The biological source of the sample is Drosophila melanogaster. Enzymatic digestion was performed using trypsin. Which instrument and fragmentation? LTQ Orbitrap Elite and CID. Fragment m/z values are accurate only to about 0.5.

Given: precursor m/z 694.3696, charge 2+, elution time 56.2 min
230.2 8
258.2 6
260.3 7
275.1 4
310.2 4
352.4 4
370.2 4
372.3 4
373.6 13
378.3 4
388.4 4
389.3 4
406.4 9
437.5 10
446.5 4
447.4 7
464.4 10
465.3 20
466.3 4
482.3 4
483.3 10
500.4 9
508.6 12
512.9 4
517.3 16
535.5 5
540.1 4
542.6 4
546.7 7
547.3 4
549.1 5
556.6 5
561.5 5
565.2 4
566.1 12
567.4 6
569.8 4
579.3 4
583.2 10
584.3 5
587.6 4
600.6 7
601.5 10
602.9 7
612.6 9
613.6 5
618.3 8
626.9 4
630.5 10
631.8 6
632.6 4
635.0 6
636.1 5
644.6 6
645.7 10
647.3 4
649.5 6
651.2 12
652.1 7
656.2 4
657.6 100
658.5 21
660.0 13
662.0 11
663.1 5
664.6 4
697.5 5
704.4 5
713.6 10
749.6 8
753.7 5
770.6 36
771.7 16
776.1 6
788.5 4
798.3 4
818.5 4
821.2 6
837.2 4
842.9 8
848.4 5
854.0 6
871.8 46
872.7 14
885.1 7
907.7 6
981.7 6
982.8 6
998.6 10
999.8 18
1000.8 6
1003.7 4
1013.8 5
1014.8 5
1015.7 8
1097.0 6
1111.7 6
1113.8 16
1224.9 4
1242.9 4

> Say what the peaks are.
657.6: y6, 871.8: y8, 770.6: y7, 658.5: y6 isotope, 999.8: y9, 517.3: b4, 1113.8: y10, 771.7: y7 isotope, 872.7: y8 isotope, 373.6: y3, 601.5: b5-NH3, 998.6: b9-NH3, 500.4: y9++ or b4-NH3, 1015.7: b9, 618.3: b5, 260.3: y2, 600.6: y5, 1000.8: y9 isotope, 258.2: b2-NH3, 982.8: y9-NH3, 981.7: y9-H2O, 1111.7: b10-NH3, 753.7: y7-NH3, 372.3: b3-NH3, 275.1: b2, 389.3: b3, 788.5: b7

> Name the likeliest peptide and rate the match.
1. C(+57.02)NNQTIGNILLK, probability 99%

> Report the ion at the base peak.
The identity of the m/z 657.6 peak is y6: the last 6 residues (GNILLK), charge 1+.

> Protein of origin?
Protein argonaute-2 (AGO2, Q9VUQ5), residues 924 to 935; number of other genes with the same peptide: 1.